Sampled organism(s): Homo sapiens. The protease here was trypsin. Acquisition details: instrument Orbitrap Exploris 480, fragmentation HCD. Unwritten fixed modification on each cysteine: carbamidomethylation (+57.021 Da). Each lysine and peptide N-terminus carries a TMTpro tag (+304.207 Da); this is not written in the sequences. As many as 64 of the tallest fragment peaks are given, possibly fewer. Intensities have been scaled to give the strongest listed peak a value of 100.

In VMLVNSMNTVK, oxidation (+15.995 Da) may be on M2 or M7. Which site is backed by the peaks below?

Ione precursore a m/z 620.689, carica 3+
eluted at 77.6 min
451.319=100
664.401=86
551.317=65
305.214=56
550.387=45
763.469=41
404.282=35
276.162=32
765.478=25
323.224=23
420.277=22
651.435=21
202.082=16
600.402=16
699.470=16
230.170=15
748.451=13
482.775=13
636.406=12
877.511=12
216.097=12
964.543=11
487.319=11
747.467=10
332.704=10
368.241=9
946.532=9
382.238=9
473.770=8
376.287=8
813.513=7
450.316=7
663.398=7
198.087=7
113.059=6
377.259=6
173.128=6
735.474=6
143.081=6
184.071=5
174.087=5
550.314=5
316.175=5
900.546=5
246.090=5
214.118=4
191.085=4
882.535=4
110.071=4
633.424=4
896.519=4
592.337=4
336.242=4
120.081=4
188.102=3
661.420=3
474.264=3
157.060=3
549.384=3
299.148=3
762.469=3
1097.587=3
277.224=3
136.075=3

Answer: M2 (VM[Oxidation]LVNSMNTVK). Looking at b2 at 551.317, b3 at 664.401 and b4 at 763.469, the match is with M2, not with M7.

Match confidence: confident, 99%
Peaks accounted for: 174.09 is int(NS-CO) | 184.07 is int(NS-H2O) | 188.10 is int(NT-CO) | 198.09 is int(NT-H2O) | 202.08 is int(NS) | 214.12 is int(VN) | 216.10 is int(NT) | 246.09 is int(MN) | 305.21 is whole tag | 376.29 is a1 | 404.28 is b1 | 451.32 is y1 | 487.32 is b2-CH4SO | 550.39 is y2 | 551.32 is b2 | 600.40 is b3-CH4SO | 633.42 is y3-H2O | 636.41 is a3 | 651.44 is y3 | 664.40 is b3 | 699.47 is b4-CH4SO | 735.47 is a4 | 747.47 is y4-H2O | 748.45 is y4-NH3 | 763.47 is b4 | 765.48 is y4 | 813.51 is b5-CH4SO | 877.51 is b5 | 896.52 is y5 | 900.55 is b6-CH4SO | 946.53 is b6-H2O | 964.54 is b6 | 1097.59 is y7